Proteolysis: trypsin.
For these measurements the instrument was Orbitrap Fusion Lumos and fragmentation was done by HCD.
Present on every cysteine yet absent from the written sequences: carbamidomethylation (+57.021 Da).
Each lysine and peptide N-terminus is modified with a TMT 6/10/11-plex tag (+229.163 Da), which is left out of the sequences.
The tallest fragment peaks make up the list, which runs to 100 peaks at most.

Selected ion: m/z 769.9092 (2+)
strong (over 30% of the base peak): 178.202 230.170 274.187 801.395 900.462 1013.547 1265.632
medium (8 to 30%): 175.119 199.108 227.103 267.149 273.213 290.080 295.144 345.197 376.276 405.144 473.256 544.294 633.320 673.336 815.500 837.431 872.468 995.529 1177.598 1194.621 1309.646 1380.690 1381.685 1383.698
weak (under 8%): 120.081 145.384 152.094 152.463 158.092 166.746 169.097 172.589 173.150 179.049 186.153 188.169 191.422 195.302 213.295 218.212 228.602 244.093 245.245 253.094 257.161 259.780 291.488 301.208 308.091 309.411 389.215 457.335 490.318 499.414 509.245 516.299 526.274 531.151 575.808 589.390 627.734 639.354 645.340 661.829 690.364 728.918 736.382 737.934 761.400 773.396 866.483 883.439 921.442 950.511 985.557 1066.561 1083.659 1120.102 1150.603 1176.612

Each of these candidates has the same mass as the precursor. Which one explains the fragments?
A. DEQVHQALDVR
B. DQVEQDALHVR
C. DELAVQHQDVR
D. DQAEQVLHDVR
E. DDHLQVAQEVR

D, DQAEQVLHDVR.

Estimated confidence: 99%
Matched peaks:
158.092  y(1)-17
175.119  y(1)
230.170  whole tag
253.094  HD internal
257.161  y(2)-17
274.187  y(2)
345.197  b(1)
389.215  y(3)
473.256  b(2)
509.245  y(4)-17
516.299  a(3)
526.274  y(4)
544.294  b(3)
575.808  b(8)^2+
633.320  b(9)^2+
639.354  y(5)
645.340  a(4)
673.336  b(4)
761.400  parent-17^2+
773.396  a(5)
801.395  b(5)
866.483  y(7)
872.468  a(6)
883.439  b(6)-17
900.462  b(6)
985.557  a(7)
995.529  y(8)
1013.547  b(7)
1066.561  y(9)
1150.603  b(8)
1176.612  y(10)-18
1177.598  y(10)-17
1194.621  y(10)
1265.632  b(9)